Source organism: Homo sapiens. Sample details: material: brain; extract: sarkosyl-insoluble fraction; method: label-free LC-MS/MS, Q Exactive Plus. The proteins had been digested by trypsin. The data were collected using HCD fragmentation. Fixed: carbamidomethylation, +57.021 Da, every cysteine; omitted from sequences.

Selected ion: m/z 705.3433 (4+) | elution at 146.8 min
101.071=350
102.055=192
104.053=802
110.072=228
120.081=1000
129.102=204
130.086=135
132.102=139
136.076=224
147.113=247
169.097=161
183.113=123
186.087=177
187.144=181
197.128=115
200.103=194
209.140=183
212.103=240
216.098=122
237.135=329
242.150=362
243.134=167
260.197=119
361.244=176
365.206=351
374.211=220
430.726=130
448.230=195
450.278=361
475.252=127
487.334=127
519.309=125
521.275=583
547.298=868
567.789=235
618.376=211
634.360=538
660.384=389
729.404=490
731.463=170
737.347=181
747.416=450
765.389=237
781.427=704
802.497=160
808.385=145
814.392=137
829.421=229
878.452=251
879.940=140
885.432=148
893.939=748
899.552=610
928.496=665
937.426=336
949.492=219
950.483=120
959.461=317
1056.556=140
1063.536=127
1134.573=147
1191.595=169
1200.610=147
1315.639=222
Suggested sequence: HVGPGVLSMANAGPNTN(deam)GSQFFICTIK [95%]
PTMs: deamidation on N17 | Chemical formula: C123H192N34O38S2 | Share of listed intensity explained: 67% | Backbone bonds with an ion: 20 of 26 | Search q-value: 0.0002 | Protein match: Peptidyl-prolyl cis-trans isomerase F, mitochondrial (PPIF, P30405) | Observed mass: 2817.344 Da | Order not fixed by the main ion series: H1-V2, G3-G5, P14-T16, G18-S19
Marked peaks: imm. Q = 101.071, imm. M = 104.053, imm. H = 110.072, imm. F = 120.081, y_1-H2O = 129.102, y_1-NH3 = 130.086, y_1 = 147.113, internal-AN = 186.087, a_2 = 209.140, internal-PN = 212.103, internal-NT = 216.098, b_2 = 237.135, y_2 = 260.197, y_3 = 361.244, b_8-H2O²⁺ = 365.206, b_8²⁺ = 374.211, b_9-H2O²⁺ = 430.726, b_5 = 448.230, b_10²⁺ = 475.252, y_4 = 521.275, b_6 = 547.298, b_12²⁺ = 567.789, y_5 = 634.360, b_7 = 660.384, b_8-H2O = 729.404, b_8 = 747.416, y_6 = 781.427, y_14²⁺ = 814.392, b_9 = 878.452, y_7 = 928.496, b_20-NH3²⁺ = 937.426, b_10 = 949.492, y_8 = 1056.556, b_11 = 1063.536, b_12 = 1134.573, b_13 = 1191.595, y_10 = 1200.610, y_11 = 1315.639